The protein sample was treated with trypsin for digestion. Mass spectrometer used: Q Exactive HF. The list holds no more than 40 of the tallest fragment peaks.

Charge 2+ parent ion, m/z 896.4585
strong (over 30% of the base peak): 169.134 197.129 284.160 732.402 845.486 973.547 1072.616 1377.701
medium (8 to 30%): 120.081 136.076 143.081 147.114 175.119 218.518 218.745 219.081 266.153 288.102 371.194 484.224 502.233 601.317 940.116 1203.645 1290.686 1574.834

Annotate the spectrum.
* 175.119 = y1
* 732.402 = y7
* 845.486 = y8
* 973.547 = y9
* 1072.616 = y10
* 1203.645 = y11
* 1290.686 = y12
* 1377.701 = y13
* 219.081 = b2
* 502.233 = b5
* 484.224 = b5-H2O
* 169.134 = internal-PV-CO
* 197.129 = internal-PV
* 266.153 = internal-PVS-H2O
* 284.160 = internal-PVS
* 371.194 = internal-PVSS

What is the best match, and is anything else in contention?
1. SMPVSSMVQIGTTQGLR 99%